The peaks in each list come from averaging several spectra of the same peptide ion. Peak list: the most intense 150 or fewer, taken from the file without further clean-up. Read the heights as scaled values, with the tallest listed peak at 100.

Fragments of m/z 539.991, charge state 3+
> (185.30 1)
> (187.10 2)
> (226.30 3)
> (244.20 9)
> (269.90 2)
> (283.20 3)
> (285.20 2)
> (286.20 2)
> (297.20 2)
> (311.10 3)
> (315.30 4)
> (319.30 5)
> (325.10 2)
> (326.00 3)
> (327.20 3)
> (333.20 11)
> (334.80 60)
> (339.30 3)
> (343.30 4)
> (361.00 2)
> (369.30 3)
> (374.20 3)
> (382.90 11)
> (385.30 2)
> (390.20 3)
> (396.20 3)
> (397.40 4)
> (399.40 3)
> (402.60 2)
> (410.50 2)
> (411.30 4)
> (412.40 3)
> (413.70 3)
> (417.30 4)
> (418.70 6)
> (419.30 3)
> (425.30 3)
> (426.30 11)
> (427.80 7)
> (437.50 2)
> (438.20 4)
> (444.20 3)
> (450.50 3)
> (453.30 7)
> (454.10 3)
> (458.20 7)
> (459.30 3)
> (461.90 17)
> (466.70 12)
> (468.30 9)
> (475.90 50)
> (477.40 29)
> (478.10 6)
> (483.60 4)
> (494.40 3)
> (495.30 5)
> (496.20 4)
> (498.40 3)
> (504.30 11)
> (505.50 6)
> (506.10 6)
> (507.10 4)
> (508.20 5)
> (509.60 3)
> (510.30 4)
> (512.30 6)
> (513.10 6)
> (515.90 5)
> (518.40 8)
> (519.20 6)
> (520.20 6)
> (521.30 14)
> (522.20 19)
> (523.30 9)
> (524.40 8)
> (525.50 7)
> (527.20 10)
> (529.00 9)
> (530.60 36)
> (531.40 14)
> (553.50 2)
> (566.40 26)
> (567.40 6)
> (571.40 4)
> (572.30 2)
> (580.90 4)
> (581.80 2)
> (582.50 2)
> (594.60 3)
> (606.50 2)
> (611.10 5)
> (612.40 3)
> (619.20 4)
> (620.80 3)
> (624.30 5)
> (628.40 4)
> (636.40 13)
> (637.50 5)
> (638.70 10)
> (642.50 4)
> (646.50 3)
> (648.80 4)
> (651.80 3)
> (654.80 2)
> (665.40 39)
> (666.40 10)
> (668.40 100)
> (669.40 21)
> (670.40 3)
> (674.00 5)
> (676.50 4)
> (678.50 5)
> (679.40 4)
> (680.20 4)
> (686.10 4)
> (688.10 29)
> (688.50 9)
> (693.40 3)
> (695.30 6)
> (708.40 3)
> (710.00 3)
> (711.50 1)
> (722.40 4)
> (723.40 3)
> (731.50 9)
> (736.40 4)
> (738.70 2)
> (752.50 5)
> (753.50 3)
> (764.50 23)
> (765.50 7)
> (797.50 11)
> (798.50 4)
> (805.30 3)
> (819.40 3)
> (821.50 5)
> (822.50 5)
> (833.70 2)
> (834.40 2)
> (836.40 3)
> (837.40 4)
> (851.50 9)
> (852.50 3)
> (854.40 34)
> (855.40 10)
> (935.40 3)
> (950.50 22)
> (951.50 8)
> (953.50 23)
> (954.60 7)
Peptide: KPINIVVGEPIDVPK - 0.99
Mods: none
Chemical formula: C75H128N18O21
Monoisotopic mass: 1616.9501 Da
Share of listed intensity explained: 52%
Bond coverage: 11 of 14
Protein match: Diacylglycerol O-acyltransferase 1 (dga1, O74850)
Protein positions: 288-302
Protein's organism: Schizosaccharomyces pombe
Peak annotations:
244.20  y(2)
333.20  b(6)²⁺
334.80  y(6)²⁺
339.30  b(3)
343.30  y(3)
382.90  b(7)²⁺
453.30  b(4)
458.20  y(4)
459.30  y(4)+i
468.30  y(9)-H2O²⁺
475.90  b(9)²⁺
477.40  y(9)²⁺
527.20  y(10)²⁺
566.40  b(5)
567.40  b(5)+i
571.40  y(5)
638.70  b(12)²⁺
665.40  b(6)
666.40  b(6)+i
668.40  y(6)
669.40  y(6)+i
688.10  b(13)²⁺ or y(13)-H2O²⁺
764.50  b(7)
765.50  b(7)+i
797.50  y(7)
798.50  y(7)+i
821.50  b(8)
854.40  y(8)
855.40  y(8)+i
950.50  b(9)
951.50  b(9)+i
953.50  y(9)
954.60  y(9)+i

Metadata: The sample derives from Schizosaccharomyces pombe. Fragmentation: CID. Expect fragment mass errors of up to 0.5 m/z.